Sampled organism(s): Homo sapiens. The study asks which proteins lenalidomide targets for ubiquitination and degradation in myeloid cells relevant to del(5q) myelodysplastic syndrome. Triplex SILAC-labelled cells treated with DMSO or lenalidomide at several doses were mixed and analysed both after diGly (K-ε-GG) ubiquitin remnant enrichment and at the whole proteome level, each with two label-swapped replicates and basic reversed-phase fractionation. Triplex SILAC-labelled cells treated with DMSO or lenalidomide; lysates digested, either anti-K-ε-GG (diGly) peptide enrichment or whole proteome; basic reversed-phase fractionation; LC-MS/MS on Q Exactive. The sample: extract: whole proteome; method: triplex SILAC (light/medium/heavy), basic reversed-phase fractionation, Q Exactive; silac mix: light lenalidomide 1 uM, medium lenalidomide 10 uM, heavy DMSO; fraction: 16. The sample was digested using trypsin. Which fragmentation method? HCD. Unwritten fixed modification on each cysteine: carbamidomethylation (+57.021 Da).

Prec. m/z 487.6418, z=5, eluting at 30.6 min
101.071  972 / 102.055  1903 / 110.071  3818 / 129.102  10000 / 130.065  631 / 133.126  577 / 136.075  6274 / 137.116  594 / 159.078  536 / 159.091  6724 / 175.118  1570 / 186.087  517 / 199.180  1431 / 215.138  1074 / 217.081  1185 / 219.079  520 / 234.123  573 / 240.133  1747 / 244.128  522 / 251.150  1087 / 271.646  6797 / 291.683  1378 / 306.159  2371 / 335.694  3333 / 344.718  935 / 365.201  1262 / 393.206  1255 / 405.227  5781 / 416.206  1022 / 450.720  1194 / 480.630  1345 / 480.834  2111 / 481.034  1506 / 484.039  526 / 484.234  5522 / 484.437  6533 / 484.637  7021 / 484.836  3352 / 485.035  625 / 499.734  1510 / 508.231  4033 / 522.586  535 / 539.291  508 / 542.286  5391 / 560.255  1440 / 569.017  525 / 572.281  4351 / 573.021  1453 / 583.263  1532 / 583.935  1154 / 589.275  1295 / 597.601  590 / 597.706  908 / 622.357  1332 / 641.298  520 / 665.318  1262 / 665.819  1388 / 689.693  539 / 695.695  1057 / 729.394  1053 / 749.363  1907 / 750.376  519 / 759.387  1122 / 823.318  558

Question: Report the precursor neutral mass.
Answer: 2433.173 Da, found by subtracting 1.00728 from the m/z and multiplying the difference by 5.

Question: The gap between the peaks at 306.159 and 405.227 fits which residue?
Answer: Peak-to-peak difference 99.068; matches valine (V), residue mass 99.068.

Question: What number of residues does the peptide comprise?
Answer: Length: 19 residues.

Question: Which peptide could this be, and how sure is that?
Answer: KQKELEDAYWKDDDKHVMR
Certainty: high

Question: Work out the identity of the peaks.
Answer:
ion	m/z
precursor-17^5+ 2nd isotope	484.64
y4^2+	271.65
Imm-W	159.09
precursor-17^5+ isotope	484.44
Imm-Y	136.08
y3	405.23
precursor-17^5+	484.23
y4	542.29
y9^2+	572.28
y8^2+	508.23
Imm-H	110.07
precursor-17^5+ 3rd isotope	484.84
y5^2+	335.69
y2	306.16
Imm-E	102.06
b2-17	240.13
y1	175.12
y13^3+	560.26
y10^2+ isotope	665.82
y10^2+	665.32
y6^2+	393.21
y7^2+	450.72
Imm-Q	101.07
precursor-18^5+	484.04
internal KD	244.13

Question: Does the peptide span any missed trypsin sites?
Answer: Yes: after K1, K3, K11 and K15 (4 in all).

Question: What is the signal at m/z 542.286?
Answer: The peak at m/z 542.286 is y4: the last 4 residues (HVMR), charge 1+.